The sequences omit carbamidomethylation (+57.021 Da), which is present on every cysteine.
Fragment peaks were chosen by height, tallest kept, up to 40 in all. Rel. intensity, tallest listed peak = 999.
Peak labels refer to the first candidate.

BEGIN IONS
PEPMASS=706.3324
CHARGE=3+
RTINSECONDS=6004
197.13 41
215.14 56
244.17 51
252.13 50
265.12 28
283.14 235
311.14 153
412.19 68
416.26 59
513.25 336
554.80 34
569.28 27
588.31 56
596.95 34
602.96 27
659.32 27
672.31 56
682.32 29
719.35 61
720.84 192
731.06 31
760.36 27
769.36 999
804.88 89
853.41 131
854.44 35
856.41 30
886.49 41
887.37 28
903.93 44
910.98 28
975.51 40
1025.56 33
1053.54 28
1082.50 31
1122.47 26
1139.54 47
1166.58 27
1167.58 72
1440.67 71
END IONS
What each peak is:
* 252.13 = internal PPG
* 265.12 = internal YT
* 283.14 = a2
* 311.14 = b2
* 412.19 = b3
* 416.26 = y3
* 569.28 = y16+++
* 588.31 = y5
* 602.96 = y17+++
* 659.32 = b6-H2O
* 672.31 = y12++
* 719.35 = y6
* 720.84 = y13++
* 760.36 = y14-H2O++
* 769.36 = y14++
* 804.88 = y15++
* 853.41 = y16++
* 856.41 = y7
* 903.93 = y17++
* 1082.50 = y9
* 1440.67 = y13
Sequences that fit:
#1 FYTPAPPGFGPEHMGDLQR [good]
Modified residues: none
Formula: C97H137N25O27S
Calculated monoisotopic mass: 2115.9836 Da
Precursor error: -3.9 ppm
Cleavages seen: 11 of 18
Source protein: DNA polymerase delta catalytic subunit (POLD1, P28340)
Organism: Homo sapiens

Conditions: Sample species: Homo sapiens. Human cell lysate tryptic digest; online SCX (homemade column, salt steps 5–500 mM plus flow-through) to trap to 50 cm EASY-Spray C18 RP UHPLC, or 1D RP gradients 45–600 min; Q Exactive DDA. Recorded for this sample: run type: fraction series; material: cell lysate tryptic digest; method: 2D SCX-RP UHPLC-MS/MS, long gradients; fraction: SCX 100 mM salt step. Fragmentation: HCD.